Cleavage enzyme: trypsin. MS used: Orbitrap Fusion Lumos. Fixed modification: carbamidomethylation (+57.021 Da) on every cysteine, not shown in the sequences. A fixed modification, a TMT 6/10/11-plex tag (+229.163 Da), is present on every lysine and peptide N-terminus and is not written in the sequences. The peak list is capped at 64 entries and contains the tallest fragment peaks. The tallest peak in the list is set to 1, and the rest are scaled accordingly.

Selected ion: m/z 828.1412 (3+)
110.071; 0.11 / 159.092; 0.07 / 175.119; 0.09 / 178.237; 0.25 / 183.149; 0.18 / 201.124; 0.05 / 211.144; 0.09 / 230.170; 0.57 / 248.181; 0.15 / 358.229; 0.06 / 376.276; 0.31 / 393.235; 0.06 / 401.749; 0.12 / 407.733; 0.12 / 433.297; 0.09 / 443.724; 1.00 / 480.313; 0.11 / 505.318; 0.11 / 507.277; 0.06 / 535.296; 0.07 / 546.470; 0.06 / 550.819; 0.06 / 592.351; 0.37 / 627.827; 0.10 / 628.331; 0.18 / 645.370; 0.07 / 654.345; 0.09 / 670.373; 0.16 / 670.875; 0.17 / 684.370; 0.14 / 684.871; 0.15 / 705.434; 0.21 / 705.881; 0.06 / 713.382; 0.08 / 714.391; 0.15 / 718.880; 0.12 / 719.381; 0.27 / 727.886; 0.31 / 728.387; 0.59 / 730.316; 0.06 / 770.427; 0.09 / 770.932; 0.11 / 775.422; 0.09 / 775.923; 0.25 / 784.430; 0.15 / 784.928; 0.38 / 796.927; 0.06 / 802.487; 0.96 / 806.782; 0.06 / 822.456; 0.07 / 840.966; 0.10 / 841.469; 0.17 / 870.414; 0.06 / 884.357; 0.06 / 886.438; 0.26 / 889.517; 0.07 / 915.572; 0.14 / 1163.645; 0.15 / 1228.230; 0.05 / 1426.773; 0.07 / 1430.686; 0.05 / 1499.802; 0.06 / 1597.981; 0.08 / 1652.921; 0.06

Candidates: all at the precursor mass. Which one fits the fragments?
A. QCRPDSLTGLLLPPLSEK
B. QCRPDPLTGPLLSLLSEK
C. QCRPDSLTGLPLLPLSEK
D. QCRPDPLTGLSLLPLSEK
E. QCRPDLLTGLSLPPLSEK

D
Matched b and y fragment ions: 10 for A, 8 for B, 13 for C, 15 for D and 10 for E.

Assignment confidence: 99%
Fragment ions: 183.15 -> int(PL-CO), 201.12 -> int(LS), 211.14 -> int(PL), 230.17 -> intact tag, 358.23 -> b1, 376.28 -> y1, 393.24 -> y5-NH3 2+, 401.75 -> y5 2+, 443.72 -> b5 2+, 505.32 -> y2, 592.35 -> y3, 627.83 -> b9 2+, 684.37 -> b10 2+, 684.87 -> b10 2+ 13C, 705.43 -> y4, 718.88 -> b11-H2O 2+, 727.89 -> b11 2+, 775.42 -> b12-H2O 2+, 784.43 -> b12 2+, 802.49 -> y5, 840.97 -> b13 2+, 841.47 -> b13 2+ 13C, 886.44 -> b5, 915.57 -> y6